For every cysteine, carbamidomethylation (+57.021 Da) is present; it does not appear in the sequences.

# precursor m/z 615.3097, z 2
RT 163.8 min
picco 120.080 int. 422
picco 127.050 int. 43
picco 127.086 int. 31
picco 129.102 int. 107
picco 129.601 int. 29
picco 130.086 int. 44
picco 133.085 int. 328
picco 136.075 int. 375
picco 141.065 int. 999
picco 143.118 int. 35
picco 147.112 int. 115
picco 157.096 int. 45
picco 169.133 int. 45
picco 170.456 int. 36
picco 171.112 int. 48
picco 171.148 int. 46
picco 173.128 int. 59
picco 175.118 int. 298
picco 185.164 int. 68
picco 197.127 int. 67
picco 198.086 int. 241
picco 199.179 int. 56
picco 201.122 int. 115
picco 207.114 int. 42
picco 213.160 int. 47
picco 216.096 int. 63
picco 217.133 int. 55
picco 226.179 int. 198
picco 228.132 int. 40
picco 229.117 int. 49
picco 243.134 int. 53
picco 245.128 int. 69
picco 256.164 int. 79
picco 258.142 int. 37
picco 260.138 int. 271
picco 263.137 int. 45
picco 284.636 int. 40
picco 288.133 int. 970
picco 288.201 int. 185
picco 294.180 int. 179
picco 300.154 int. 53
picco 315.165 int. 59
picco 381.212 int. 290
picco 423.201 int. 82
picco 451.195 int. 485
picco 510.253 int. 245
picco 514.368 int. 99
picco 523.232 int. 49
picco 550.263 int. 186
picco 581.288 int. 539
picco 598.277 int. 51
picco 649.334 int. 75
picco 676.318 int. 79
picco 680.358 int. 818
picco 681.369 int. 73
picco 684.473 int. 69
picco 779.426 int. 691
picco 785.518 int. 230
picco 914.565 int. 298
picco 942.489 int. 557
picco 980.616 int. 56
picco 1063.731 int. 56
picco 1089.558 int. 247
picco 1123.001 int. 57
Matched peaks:
y1	147.112
y2	294.180
y3	381.212
y4	510.253
y5	581.288
y6	680.358
y7	779.426
y8	942.489
y9	1089.558
b1	141.065
b2	288.133
b3	451.195
b4	550.263
b5	649.334
y1-H2O	129.102
y1-NH3	130.086
a2	260.138
a3	423.201
VA-CO internal	143.118
VA internal	171.112
YV internal	263.137
VAE internal	300.154
imm F	120.080
imm Y	136.075
What it could be: {"[+43.0058]-PFYVVAESFK": "99%"}
Elemental formula: C60H84N12O16 | Calculated mass: 1228.6128 Da | Error: -6.5 ppm | Share of listed intensity explained: 68% | Bonds covered: 9 of 9 | Taxon: Homo sapiens

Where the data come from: In terms of species, the sample is from Homo sapiens. The sample: run type: fraction series; strain: HEK293; material: cells; dose: 1 mg peptide; fraction: 01. The sample was digested using trypsin. The technique used to fragment the peptides was HCD.